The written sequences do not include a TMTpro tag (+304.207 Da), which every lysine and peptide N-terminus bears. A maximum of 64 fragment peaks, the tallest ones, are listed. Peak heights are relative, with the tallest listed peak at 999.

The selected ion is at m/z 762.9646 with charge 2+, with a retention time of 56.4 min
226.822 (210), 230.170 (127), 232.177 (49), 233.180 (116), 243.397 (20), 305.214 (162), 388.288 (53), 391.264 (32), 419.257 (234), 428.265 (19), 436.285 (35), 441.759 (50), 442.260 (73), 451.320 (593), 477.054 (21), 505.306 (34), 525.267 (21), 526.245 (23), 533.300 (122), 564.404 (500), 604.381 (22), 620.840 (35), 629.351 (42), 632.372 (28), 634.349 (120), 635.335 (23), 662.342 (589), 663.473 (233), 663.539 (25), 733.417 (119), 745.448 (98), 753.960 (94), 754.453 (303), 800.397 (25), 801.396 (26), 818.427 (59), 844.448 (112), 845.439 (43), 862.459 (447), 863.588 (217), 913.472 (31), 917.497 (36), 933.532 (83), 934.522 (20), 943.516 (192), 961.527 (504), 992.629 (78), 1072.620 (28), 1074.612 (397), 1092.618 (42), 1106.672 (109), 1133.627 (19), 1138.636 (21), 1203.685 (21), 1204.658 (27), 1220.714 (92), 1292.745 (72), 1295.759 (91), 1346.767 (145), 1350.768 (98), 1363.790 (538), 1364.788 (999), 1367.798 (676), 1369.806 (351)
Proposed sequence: NNEVTVLK
Estimated probability: 99%
Mods: only the fixed ones
Elemental formula: C55[13C]14H119N13[15N]4O20
Precursor error: -1.4 ppm
Share of listed intensity explained: 53%
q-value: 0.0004
Measured neutral mass: 1523.915 Da
Residues the ladder does not order: V4-T5
Explained peaks: 305.21: whole tag | 391.26: a1+ | 419.26: b1+ | 451.32: y1+ | 505.31: a2+ | 533.30: b2+ | 564.40: y2+ | 634.35: a3+ | 662.34: b3+ | 663.47: y3+ | 753.96: p-H2O++ | 754.45: p-NH3++ | 844.45: b5-H2O+ | 845.44: b5-NH3+ | 862.46: b5+ | 863.59: y5+ | 933.53: a6+ | 943.52: b6-H2O+ | 961.53: b6+ | 992.63: y6+ | 1074.61: b7+ | 1106.67: y7+

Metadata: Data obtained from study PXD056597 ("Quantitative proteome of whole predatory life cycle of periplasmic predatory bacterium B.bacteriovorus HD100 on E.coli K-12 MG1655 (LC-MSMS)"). The material is from Bdellovibrio bacteriovorus HD100. Protein cleavage by trypsin. Acquisition was done on Orbitrap Fusion Lumos.